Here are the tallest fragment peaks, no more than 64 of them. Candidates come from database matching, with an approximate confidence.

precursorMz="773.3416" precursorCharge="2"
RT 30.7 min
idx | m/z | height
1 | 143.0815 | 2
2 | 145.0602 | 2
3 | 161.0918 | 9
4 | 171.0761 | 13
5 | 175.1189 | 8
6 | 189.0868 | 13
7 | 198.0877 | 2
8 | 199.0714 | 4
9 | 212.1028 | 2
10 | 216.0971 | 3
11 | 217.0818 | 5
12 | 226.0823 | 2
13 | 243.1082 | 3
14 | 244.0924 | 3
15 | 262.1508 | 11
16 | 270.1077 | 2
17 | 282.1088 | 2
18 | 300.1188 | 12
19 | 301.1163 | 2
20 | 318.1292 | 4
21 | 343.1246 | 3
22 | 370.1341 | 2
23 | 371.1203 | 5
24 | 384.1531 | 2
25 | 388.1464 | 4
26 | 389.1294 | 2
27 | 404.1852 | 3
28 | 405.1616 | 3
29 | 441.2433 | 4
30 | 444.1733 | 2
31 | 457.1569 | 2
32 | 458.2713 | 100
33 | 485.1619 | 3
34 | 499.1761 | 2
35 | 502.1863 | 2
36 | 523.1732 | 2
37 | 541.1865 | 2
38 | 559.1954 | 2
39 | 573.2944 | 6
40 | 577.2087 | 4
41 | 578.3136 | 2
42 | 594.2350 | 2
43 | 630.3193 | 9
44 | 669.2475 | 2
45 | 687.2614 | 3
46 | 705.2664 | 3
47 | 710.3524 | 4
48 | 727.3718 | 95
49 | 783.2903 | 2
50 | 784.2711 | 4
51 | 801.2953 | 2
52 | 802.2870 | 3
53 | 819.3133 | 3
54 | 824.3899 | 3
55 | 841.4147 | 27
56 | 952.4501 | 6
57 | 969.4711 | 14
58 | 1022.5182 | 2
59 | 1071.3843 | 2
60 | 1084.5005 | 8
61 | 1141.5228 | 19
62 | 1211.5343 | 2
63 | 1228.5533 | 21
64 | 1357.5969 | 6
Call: TSESGDQNPGDPVSR, 99%
Elemental formula: C60H96N20O28
Calculated mass: 1544.6703 Da
Error: -1.1 ppm
Share of listed intensity explained: 90%
Bonds covered: 12 of 14
Observed mass: 1544.669 Da
Residues whose order the peaks leave open: T1-S2, P12-V13
Fragment ions: 175.1189 y1 +R, 262.1508 y2 +S, 458.2713 y4 +PV, 573.2944 y5 +D, 630.3193 y6 +G, 727.3718 y7 +P, 841.4147 y8 +N, 969.4711 y9 +Q, 1084.5005 y10 +D, 1141.5228 y11 +G, 1228.5533 y12 +S, 1357.5969 y13 +E, 189.0868 b2 +TS, 318.1292 b3 +E, 405.1616 b4 +S, 577.2087 b6 +GD, 705.2664 b7 +Q, 819.3133 b8 +N, 441.2433 y4-NH3, 710.3524 y7-NH3, 824.3899 y8-NH3, 952.4501 y9-NH3, 1211.5343 y12-NH3, 171.0761 b2-H2O, 300.1188 b3-H2O, 444.1733 b5-H2O, 559.1954 b6-H2O, 687.2614 b7-H2O, 801.2953 b8-H2O, 802.2870 b8-NH3, 1071.3843 b11-NH3, 161.0918 a2, 145.0602 internal SG, 199.0714 internal SE-H2O, 212.1028 internal NP, 216.0971 internal DQ-CO, 217.0818 internal SE, 243.1082 internal QN, 244.0924 internal DQ, 270.1077 internal PGD, 301.1163 internal GDQ, 384.1531 internal NPGD, 388.1464 internal SGDQ, 389.1294 internal ESGD

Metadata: The sample originates from Marchantia polymorpha. Protease: trypsin. Acquisition details: instrument Orbitrap Exploris 480, fragmentation HCD.